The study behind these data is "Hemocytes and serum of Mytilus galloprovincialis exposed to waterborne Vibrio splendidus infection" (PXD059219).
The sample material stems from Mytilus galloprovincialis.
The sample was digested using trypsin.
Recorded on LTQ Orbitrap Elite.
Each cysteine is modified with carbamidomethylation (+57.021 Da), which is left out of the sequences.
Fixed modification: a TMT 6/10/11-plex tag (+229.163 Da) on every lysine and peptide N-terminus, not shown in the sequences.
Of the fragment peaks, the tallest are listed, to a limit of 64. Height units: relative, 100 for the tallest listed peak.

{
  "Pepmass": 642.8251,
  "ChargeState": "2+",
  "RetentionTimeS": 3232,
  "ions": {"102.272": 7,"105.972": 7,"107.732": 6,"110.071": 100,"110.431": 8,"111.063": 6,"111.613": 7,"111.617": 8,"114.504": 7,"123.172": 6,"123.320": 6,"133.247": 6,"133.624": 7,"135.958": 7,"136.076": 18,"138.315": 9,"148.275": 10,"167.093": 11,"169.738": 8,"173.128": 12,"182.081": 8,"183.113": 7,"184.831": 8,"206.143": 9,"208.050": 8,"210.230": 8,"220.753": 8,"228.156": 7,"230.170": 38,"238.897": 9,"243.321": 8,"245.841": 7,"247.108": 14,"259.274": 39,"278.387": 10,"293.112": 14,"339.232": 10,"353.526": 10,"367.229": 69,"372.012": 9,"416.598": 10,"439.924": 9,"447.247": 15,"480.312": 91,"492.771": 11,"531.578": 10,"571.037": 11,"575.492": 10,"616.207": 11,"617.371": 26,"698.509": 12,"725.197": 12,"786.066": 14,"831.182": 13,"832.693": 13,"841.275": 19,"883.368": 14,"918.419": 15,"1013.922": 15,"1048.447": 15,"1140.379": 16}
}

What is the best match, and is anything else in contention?
HLHEEVEY
Estimated probability: 90%

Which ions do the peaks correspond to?
immonium H	110.071
immonium Y	136.076
y1	182.081
whole tag	230.170
y2-H2O	293.112
a1	339.232
b1	367.229
b2	480.312
b3	617.371
y7	918.419

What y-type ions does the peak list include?
y1 and y7.

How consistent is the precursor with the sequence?
The theoretical m/z is 642.8247, which gives an error of +0.6 ppm.